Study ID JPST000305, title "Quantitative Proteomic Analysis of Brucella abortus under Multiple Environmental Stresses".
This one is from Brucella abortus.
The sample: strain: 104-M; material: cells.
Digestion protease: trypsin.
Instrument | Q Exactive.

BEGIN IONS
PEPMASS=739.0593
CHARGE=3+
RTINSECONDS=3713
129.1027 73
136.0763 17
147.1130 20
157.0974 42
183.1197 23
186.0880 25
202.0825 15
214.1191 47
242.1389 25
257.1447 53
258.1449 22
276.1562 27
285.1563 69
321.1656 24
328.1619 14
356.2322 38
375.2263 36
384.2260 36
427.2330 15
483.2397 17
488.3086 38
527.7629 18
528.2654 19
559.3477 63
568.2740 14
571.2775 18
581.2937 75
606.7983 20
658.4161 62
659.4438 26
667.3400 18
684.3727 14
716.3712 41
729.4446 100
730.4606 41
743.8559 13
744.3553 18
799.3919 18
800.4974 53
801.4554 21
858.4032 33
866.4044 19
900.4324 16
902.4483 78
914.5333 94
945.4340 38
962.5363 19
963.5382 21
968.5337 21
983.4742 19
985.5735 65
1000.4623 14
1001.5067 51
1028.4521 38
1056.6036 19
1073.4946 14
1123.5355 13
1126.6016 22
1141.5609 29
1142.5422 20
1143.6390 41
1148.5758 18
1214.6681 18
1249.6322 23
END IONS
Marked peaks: y1 +K = 147.11, y2 +E = 276.16, y3 +V = 375.23, y4 +L = 488.31, y5 +A = 559.35, y6 +V = 658.42, y7 +A = 729.44, y8 +A = 800.50, y9 +N = 914.53, y10 +A = 985.57, y11 +A = 1056.60, y12 +S = 1143.64, y13 +A = 1214.67, b2 +GV = 157.10, b3 +G = 214.12, b4 +A = 285.16, b5 +V = 384.23, b8 +SNV = 684.37, b9 +D = 799.39, b10 +T = 900.43, b11 +T = 1001.51, y2-H2O = 258.14, y10-NH3 = 968.53, y12-NH3 = 1126.60, b7-NH3 = 568.27, b8-NH3 = 667.34, b11-H2O = 983.47, b13-H2O = 1141.56, b13-NH3 = 1142.54, a2 = 129.10, a5 = 356.23, internal AN = 186.09, internal SN = 202.08, internal AANA = 328.16
Putative peptide: GVGAVSNVDTTASAANAAVALVEK - 0.99
Modifications: none
Elemental formula: C93H159N27O35
Precursor error: +3.1 ppm
Bonds covered: 20 of 23
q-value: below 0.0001
Observed mass: 2214.156 Da